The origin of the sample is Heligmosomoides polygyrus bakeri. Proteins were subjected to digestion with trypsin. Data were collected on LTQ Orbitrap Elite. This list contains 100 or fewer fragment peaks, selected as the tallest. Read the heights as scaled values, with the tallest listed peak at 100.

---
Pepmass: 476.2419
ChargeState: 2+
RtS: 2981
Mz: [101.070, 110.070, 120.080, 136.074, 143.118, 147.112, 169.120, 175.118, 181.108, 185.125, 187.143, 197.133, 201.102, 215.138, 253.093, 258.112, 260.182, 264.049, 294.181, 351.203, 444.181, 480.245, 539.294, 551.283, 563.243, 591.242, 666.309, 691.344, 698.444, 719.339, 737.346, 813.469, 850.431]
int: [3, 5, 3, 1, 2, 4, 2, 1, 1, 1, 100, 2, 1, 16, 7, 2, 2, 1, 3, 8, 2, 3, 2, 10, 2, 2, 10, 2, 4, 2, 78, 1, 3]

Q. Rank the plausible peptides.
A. TIADAEGFK (0.99)

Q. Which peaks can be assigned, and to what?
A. immonium F 120.08, y1 147.11, a2 187.14, b2 215.14, y2 294.18, y3 351.20, y4 480.25, y5 551.28, y6 666.31, y7-H2O 719.34, y7 737.35, y8 850.43

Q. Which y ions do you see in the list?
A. y1, y2, y3, y4, y5, y6, y7 and y8.

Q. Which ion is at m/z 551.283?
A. The ion at m/z 551.283 is y5, corresponding to the last 5 residues (AEGFK), charge 1+.